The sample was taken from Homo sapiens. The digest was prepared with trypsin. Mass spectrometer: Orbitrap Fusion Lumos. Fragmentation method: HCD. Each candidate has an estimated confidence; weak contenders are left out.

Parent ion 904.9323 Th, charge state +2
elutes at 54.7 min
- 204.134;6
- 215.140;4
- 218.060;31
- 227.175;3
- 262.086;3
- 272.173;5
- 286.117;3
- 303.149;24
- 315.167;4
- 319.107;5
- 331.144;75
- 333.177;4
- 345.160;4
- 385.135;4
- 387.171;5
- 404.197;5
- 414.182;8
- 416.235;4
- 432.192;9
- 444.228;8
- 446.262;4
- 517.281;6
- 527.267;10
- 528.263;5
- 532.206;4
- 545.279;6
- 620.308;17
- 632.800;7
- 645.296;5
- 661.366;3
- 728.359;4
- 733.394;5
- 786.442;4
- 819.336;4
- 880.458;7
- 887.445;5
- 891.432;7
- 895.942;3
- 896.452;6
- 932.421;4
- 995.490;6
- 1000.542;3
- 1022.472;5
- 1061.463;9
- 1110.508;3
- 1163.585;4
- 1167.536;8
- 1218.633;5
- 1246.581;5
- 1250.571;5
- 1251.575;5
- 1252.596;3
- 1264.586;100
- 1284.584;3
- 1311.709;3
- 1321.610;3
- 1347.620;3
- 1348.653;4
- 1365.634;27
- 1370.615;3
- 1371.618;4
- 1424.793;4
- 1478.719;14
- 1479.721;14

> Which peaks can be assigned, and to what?
204.134 -> y(2) +GK, 333.177 -> y(3) +E, 446.262 -> y(4) +L, 620.308 -> y(5) +C(+71.04), 733.394 -> y(6) +L, 880.458 -> y(7) +F, 995.490 -> y(8) +D, 1110.508 -> y(9) +D, 1167.536 -> y(10) +G, 1264.586 -> y(11) +P, 632.800 -> y(11)++, 1365.634 -> y(12) +T, 1478.719 -> y(13) +L, 218.060 -> b(2) +C(+57.02)G, 331.144 -> b(3) +I, 444.228 -> b(4) +L, 545.279 -> b(5) +T, 315.167 -> y(3)-H2O, 1246.581 -> y(11)-H2O, 1347.620 -> y(12)-H2O, 527.267 -> b(5)-H2O, 303.149 -> a(3), 416.235 -> a(4), 517.281 -> a(5), 215.140 -> internal LT, 227.175 -> internal IL, 385.135 -> internal PGDD, 532.206 -> internal PGDDF, 1479.721 -> y(13) M+1

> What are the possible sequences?
C(+57.02)GILTPGDDFLC(+71.04)LEGK [0.90]

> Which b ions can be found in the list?
b2, b3, b4 and b5.

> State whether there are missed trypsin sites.
No site was missed.

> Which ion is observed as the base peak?
Ion y(11) is the peak at m/z 1264.586: the last 11 residues (PGDDFLCLEGK), charge 1+.